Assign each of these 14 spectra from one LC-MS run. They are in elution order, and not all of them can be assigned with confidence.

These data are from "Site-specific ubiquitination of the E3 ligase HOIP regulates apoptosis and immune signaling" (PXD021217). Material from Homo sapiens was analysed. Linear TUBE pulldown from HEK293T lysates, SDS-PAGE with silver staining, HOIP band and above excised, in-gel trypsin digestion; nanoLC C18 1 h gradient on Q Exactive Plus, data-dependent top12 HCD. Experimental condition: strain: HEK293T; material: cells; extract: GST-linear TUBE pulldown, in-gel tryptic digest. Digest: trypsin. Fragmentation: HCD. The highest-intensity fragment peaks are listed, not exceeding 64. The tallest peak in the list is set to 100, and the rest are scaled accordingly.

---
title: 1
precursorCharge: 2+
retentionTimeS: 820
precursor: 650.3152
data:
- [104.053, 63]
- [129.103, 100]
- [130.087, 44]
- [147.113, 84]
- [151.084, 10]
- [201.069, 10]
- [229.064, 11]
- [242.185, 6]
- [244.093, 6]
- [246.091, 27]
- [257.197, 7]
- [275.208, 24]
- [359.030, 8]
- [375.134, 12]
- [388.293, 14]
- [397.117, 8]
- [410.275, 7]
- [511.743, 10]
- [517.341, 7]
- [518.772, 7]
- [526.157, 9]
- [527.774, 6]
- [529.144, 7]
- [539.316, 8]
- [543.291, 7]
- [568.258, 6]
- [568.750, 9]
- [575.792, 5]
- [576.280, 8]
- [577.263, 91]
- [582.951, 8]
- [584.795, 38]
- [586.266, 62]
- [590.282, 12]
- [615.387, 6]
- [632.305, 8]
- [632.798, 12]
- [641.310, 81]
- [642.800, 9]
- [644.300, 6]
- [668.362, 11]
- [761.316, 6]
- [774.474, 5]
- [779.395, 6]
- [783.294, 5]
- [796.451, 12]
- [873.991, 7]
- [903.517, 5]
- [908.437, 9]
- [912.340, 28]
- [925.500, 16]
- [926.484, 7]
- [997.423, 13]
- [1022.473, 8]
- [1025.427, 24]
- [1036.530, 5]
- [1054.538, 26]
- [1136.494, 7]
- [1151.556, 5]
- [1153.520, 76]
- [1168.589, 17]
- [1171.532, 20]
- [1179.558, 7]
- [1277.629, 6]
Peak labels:
* 147.113 = y1
* 275.208 = y2
* 388.293 = y3
* 517.341 = y4
* 774.474 = y6
* 925.500 = y7
* 1054.538 = y8
* 527.774 = y8 2+
* 1168.589 = y9
* 584.795 = y9 2+
* 246.091 = b2
* 375.134 = b3
* 526.157 = b4
* 783.294 = b6
* 912.340 = b7
* 1025.427 = b8
* 1153.520 = b9
* 577.263 = b9 2+
* 129.103 = y1-H2O
* 130.087 = y1-NH3
* 257.197 = y2-H2O
* 1036.530 = y8-H2O
* 518.772 = y8-H2O 2+
* 1151.556 = y9-NH3
* 575.792 = y9-H2O 2+
* 576.280 = y9-NH3 2+
* 229.064 = b2-NH3
* 1136.494 = b9-NH3
* 568.258 = b9-H2O 2+
* 568.750 = b9-NH3 2+
* 997.423 = a8
* 641.310 = precursor-H2O 2+
* 242.185 = int. LK
* 244.093 = int. NE
* 104.053 = imm(M)
Top hit: MNEEKEELKK and a sodium ion in place of a proton (+21.982 Da), position not fixed by the fragments - 0.90

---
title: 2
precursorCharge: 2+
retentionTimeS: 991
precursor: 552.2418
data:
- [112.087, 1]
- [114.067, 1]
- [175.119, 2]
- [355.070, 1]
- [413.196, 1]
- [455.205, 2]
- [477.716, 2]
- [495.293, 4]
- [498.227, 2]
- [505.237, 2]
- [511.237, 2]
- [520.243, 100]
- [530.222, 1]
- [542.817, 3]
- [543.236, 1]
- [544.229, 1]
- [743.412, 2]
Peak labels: nothing assigned
Top hit: unassigned

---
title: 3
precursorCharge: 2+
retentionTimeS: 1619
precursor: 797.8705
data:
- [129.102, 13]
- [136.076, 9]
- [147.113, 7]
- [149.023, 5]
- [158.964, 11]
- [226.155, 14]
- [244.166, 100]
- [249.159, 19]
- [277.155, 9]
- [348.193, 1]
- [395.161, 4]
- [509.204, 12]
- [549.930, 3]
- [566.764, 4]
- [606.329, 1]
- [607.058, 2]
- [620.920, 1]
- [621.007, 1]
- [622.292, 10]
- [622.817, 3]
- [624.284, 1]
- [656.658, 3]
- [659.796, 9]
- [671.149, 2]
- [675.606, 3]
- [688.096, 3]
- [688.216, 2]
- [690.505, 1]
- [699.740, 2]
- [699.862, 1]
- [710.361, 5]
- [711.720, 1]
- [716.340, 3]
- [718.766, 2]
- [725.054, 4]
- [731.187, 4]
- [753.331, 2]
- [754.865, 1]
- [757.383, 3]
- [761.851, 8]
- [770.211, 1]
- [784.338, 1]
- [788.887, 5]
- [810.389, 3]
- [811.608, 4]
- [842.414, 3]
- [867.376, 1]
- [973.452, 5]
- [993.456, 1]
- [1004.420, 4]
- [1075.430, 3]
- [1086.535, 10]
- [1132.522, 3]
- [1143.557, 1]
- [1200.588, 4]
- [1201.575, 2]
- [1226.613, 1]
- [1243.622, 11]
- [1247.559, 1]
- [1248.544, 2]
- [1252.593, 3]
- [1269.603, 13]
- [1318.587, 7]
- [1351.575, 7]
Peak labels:
* 147.113 = y1
* 244.166 = y2
* 395.161 = y3
* 509.204 = y5
* 622.292 = y6
* 753.331 = y7
* 867.376 = y8
* 1004.420 = y9
* 1132.522 = y10
* 566.764 = y10 2+
* 1247.559 = y11
* 624.284 = y11 2+
* 1318.587 = y12
* 659.796 = y12 2+
* 716.340 = y13 2+
* 277.155 = b2
* 348.193 = b3
* 842.414 = b7
* 973.452 = b8
* 1086.535 = b9
* 1143.557 = b10
* 1200.588 = b11
* 1351.575 = b12
* 129.102 = y1-H2O
* 226.155 = y2-H2O
* 710.361 = b6-H2O
* 249.159 = a2
* 136.076 = imm(Y)
Top hit: YIADKHNMLGGC[+47.9847]PK - 0.40

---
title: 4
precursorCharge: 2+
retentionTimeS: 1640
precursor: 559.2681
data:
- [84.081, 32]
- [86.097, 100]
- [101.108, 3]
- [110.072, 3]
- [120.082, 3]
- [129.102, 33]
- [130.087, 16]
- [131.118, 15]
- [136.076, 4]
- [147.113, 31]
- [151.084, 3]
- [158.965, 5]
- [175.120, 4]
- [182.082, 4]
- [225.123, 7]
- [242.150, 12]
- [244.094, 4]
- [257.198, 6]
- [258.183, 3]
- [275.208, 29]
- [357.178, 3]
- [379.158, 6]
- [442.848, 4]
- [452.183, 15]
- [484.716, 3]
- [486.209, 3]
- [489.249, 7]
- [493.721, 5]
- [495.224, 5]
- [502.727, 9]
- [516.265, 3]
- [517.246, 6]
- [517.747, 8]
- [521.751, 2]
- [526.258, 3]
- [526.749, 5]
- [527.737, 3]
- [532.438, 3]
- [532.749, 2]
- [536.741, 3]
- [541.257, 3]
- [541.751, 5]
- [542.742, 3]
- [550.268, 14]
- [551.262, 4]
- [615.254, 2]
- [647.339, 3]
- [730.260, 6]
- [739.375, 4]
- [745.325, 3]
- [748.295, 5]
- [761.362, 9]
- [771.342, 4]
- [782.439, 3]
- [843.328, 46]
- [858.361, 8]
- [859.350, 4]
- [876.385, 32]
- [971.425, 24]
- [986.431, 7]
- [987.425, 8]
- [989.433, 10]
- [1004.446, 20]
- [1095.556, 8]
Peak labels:
* 147.113 = y1
* 275.208 = y2
* 739.375 = y5
* 876.385 = y6
* 1004.446 = y7
* 502.727 = y7 2+
* 242.150 = b2
* 379.158 = b3
* 843.328 = b6
* 971.425 = b7
* 129.102 = y1-H2O
* 130.087 = y1-NH3
* 257.198 = y2-H2O
* 258.183 = y2-NH3
* 986.431 = y7-H2O
* 987.425 = y7-NH3
* 493.721 = y7-H2O 2+
* 225.123 = b2-NH3
* 550.268 = precursor-H2O 2+
* 84.081 = imm(K-NH3)
* 86.097 = imm(L/I)
* 101.108 = imm(K)
* 136.076 = imm(Y)
Top hit: IQDWYDKK plus a sodium ion in place of a proton (+21.982 Da), site not determined - 0.90

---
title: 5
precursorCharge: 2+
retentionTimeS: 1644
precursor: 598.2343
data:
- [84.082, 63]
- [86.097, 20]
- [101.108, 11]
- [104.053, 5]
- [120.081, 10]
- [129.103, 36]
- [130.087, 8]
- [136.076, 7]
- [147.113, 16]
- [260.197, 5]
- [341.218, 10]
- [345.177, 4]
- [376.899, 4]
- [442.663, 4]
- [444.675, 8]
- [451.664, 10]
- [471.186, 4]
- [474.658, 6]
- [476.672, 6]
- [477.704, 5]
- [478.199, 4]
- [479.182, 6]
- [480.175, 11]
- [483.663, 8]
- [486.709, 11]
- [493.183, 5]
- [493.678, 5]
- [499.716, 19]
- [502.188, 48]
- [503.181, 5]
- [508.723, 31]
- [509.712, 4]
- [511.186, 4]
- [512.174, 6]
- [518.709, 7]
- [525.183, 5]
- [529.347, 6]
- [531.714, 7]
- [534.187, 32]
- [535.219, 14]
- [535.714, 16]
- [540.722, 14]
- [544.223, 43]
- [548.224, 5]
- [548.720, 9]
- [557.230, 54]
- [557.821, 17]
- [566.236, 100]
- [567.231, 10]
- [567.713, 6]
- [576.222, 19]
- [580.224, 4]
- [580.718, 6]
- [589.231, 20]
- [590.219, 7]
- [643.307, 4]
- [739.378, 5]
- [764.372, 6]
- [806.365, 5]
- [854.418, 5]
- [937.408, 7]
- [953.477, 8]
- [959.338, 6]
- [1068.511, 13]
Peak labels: nothing assigned
Top hit: none found

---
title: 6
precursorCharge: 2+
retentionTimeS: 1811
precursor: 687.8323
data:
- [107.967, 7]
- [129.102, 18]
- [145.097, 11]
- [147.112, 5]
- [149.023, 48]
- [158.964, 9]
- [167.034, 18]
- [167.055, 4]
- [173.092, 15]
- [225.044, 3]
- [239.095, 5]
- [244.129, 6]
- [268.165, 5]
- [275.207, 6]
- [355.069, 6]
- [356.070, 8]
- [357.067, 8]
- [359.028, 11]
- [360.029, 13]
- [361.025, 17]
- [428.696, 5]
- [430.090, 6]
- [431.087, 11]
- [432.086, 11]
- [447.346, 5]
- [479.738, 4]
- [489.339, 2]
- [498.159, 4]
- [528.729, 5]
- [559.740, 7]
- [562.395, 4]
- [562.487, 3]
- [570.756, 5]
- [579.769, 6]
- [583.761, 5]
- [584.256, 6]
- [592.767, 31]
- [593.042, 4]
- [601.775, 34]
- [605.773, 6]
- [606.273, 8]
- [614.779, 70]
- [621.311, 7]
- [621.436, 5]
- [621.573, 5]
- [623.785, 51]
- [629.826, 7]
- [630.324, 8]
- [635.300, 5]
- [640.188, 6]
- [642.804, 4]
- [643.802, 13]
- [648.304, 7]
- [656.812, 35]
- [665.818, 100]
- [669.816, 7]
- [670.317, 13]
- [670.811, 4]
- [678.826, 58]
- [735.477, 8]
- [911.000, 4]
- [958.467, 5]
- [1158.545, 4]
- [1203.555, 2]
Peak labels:
* 147.112 = y1
* 275.207 = y2
* 489.339 = y4
* 735.477 = y6
* 173.092 = b2
* 244.129 = b3
* 640.188 = b6
* 614.779 = b11 2+
* 129.102 = y1-H2O
* 605.773 = b11-H2O 2+
* 145.097 = a2
* 678.826 = precursor-H2O 2+
* 606.273 = b11-H2O 2+ isotope
Top hit: TAAENDFVTLKK plus a calcium ion in place of two protons (+37.947 Da), site not determined - 0.90

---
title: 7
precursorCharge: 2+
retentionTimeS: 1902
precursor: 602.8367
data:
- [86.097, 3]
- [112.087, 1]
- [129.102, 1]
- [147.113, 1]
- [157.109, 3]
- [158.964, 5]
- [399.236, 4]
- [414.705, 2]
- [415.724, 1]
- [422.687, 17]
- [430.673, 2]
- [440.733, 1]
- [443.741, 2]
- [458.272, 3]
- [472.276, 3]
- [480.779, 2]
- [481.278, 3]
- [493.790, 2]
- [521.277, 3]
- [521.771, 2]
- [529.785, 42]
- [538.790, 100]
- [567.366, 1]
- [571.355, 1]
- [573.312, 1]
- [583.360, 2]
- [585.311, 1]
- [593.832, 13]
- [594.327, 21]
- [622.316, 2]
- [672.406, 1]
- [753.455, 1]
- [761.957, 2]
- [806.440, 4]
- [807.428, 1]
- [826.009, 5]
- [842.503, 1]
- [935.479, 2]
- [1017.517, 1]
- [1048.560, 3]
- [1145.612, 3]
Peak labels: nothing assigned
Top hit: no confident match

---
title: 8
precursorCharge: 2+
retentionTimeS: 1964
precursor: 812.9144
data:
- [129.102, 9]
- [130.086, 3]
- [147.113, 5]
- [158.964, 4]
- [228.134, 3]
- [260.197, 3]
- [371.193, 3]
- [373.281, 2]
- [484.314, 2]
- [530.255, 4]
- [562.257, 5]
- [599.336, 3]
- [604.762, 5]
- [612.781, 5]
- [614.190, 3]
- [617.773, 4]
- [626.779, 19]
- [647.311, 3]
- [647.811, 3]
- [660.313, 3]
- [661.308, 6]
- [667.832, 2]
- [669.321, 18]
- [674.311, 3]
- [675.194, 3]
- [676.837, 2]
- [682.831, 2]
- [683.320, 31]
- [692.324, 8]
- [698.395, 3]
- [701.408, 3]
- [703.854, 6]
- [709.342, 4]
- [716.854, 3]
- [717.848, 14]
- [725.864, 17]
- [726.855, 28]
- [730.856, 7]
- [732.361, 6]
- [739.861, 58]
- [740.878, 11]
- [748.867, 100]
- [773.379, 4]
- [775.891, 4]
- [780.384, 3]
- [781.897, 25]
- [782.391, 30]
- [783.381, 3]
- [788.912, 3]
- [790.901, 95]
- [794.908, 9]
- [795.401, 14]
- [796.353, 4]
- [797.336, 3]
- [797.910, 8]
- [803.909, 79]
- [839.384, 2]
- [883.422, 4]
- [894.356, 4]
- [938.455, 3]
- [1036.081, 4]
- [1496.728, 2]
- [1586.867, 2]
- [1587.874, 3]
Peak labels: nothing assigned
Top hit: none found

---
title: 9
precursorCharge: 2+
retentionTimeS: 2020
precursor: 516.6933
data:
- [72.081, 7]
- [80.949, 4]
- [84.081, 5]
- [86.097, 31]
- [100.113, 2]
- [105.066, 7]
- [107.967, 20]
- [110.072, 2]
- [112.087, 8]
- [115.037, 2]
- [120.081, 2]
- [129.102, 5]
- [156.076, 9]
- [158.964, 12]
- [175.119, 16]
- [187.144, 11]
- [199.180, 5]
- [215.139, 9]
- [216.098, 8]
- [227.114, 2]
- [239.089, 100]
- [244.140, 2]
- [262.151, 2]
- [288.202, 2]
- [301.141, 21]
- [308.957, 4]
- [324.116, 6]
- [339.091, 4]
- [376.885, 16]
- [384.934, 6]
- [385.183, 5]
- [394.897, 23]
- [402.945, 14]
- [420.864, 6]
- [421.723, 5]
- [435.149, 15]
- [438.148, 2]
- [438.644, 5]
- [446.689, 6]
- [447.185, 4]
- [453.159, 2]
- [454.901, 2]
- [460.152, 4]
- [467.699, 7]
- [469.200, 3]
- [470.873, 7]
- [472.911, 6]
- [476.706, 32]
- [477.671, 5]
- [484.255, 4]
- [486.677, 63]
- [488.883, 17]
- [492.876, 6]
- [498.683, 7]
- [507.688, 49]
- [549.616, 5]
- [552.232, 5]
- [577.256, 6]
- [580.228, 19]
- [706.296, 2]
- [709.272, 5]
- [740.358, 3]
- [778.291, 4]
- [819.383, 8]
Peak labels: nothing assigned
Top hit: unassigned

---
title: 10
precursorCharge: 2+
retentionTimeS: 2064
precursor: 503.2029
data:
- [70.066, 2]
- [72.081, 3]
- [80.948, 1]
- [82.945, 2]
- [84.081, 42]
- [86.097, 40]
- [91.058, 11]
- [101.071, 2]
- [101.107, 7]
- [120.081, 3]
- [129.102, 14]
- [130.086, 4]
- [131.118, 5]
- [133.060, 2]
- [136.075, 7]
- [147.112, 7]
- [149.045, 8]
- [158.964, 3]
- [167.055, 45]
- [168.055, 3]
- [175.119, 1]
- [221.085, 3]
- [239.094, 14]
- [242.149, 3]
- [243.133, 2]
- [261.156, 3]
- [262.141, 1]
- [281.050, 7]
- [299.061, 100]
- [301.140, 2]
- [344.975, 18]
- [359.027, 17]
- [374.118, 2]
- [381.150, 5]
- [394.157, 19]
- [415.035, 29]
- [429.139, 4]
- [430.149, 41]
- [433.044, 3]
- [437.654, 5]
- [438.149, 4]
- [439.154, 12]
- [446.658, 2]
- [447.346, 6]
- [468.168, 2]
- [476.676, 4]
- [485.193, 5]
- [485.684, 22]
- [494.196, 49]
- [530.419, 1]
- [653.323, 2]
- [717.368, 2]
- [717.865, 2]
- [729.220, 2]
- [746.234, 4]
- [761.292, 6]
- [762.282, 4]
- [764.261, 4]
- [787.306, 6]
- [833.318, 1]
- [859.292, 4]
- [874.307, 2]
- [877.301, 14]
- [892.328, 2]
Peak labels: nothing assigned
Top hit: unidentified

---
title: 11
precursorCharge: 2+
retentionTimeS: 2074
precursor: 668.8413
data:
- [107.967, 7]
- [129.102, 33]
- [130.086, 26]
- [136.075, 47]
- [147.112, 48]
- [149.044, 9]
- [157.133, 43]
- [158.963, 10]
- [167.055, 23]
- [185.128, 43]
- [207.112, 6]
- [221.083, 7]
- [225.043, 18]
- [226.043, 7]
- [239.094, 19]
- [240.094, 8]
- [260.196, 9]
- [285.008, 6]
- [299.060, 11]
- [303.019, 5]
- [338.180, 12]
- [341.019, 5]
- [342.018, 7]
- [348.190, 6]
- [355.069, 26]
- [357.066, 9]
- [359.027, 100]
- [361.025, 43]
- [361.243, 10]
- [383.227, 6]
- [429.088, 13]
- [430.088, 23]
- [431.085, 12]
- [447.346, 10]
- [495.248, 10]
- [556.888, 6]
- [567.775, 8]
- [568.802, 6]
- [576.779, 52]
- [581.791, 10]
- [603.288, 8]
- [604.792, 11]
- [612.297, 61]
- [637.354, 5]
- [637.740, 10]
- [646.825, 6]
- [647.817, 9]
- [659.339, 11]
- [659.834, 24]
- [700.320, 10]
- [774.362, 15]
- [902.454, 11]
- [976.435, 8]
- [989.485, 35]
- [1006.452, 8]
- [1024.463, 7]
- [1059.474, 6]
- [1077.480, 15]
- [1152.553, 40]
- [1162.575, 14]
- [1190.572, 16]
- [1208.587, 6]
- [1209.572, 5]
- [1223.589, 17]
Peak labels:
* 147.112 = y1
* 260.196 = y2
* 361.243 = y3
* 637.354 = y5
* 774.362 = y6
* 902.454 = y7
* 989.485 = y8
* 495.248 = y8 2+
* 1152.553 = y9
* 576.779 = y9 2+
* 1223.589 = y10
* 612.297 = y10 2+
* 185.128 = b2
* 348.190 = b3
* 700.320 = b6
* 976.435 = b8
* 1077.480 = b9
* 1190.572 = b10
* 129.102 = y1-H2O
* 130.086 = y1-NH3
* 567.775 = y9-H2O 2+
* 603.288 = y10-H2O 2+
* 1059.474 = b9-H2O
* 157.133 = a2
* 1162.575 = a10
* 659.834 = precursor-H2O 2+
* 136.075 = imm(Y)
Top hit: IAYSKDFETLK plus a sodium ion in place of a proton (+21.982 Da), site not determined - 0.90

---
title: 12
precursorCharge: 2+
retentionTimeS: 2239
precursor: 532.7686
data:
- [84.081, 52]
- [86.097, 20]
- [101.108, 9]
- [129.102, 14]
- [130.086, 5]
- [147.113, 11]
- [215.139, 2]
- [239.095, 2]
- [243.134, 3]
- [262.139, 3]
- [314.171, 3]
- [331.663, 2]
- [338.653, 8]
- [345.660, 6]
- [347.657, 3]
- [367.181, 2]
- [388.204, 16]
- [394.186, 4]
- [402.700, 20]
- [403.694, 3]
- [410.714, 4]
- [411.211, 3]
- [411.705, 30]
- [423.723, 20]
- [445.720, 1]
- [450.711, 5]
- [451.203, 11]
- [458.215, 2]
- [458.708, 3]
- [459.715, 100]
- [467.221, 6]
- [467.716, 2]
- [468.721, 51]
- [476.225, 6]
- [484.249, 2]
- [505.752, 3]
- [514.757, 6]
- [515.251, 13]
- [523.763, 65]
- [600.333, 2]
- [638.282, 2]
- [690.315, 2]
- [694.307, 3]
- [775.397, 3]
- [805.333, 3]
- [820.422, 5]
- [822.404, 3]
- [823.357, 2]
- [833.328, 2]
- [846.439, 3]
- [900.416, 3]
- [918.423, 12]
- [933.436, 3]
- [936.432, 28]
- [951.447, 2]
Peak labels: nothing assigned
Top hit: no reliable match

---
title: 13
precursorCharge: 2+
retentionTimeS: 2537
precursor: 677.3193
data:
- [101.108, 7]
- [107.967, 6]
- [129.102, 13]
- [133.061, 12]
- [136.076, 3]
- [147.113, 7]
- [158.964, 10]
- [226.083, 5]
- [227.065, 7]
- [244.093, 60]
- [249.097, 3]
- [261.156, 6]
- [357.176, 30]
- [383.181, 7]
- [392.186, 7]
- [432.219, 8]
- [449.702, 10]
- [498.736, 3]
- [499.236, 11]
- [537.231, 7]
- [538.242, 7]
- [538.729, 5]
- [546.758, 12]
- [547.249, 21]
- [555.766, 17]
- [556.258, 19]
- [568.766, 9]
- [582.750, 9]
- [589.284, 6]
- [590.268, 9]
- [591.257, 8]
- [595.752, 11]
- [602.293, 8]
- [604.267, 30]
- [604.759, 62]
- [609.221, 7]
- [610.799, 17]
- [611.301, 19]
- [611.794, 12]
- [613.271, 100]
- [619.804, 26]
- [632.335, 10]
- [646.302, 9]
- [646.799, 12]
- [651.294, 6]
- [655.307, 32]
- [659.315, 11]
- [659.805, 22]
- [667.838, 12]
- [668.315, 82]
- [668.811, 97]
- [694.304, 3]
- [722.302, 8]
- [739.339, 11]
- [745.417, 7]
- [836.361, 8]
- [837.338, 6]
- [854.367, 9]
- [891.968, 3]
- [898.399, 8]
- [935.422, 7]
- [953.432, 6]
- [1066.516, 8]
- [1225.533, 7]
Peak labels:
* 147.113 = y1
* 261.156 = y2
* 432.219 = y4
* 632.335 = y6
* 745.417 = y7
* 898.399 = y8
* 449.702 = y8 2+
* 499.236 = y9 2+
* 619.804 = y11 2+
* 244.093 = b2
* 357.176 = b3
* 609.221 = b5
* 722.302 = b6
* 129.102 = y1-H2O
* 610.799 = y11-H2O 2+
* 611.301 = y11-NH3 2+
* 226.083 = b2-H2O
* 227.065 = b2-NH3
* 694.304 = a6
* 668.315 = precursor-H2O 2+
* 668.811 = precursor-NH3 2+
* 101.108 = imm(K)
Top hit: DQIVDLTVGNNK and a calcium ion in place of two protons (+37.947 Da), position not fixed by the fragments - 0.90

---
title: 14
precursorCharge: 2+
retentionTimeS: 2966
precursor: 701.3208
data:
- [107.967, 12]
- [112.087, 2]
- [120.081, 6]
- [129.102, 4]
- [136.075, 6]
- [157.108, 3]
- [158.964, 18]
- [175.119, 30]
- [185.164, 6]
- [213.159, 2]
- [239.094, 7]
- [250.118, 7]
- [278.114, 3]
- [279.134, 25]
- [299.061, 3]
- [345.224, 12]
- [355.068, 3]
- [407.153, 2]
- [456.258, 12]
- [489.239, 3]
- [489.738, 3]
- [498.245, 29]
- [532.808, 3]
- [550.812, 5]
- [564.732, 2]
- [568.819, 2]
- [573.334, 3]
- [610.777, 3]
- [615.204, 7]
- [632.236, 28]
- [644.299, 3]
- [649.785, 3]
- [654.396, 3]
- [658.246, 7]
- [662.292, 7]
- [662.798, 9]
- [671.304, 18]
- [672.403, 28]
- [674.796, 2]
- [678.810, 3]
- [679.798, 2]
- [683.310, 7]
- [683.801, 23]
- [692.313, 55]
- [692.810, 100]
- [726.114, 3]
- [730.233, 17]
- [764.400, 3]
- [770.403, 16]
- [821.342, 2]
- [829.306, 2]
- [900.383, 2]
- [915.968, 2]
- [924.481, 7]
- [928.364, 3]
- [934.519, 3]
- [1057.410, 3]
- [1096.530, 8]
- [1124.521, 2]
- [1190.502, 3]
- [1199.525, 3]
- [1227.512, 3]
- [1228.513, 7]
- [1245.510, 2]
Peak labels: nothing assigned
Top hit: no reliable match